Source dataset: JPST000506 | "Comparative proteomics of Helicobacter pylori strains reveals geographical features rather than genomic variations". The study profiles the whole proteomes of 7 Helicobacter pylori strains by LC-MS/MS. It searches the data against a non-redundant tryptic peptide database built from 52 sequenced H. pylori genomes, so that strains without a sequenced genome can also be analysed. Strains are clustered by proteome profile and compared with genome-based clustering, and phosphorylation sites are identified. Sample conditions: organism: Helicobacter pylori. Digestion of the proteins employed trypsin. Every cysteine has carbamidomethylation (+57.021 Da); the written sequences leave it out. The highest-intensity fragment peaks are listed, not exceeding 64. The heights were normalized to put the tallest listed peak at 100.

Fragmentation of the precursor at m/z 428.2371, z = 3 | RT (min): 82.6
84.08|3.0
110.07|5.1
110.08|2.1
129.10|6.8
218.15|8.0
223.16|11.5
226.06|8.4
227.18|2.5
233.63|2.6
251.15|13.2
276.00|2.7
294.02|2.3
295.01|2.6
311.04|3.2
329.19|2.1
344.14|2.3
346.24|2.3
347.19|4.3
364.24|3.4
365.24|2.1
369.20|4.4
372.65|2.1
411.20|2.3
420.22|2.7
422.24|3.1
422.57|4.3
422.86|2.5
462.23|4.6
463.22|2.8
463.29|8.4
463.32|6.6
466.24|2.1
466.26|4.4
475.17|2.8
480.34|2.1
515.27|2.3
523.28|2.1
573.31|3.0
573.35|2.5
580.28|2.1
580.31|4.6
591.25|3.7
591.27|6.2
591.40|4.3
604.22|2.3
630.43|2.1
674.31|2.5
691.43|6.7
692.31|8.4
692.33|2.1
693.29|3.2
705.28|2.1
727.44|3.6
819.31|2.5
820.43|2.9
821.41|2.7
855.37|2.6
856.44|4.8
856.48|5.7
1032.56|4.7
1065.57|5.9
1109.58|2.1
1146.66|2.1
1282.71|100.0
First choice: HILVKTEDEAK (99%)
Mass error: -2.6 ppm | Backbone bonds with an ion: 9 of 10 | Protein: Putative peptidyl-prolyl cis-trans isomerase HP_0175 (HP_0175, P56112) | Position in protein: 161-171 | Taxon: Helicobacter pylori | Precursor neutral mass: 1281.689 Da
Fragment assignments:
mz,ion
218.15,y2
347.19,y3
462.23,y4
591.27,y5
692.31,y6
820.43,y7
1032.56,y9
573.31,y10 2+
251.15,b2
364.24,b3
463.29,b4
591.40,b5
1065.57,b9
129.10,y1-H2O
329.19,y3-H2O
674.31,y6-H2O
223.16,a2
422.24,precursor-H2O 3+
422.57,precursor-NH3 3+
1282.71,precursor
475.17,int. TEDE
110.07,imm. H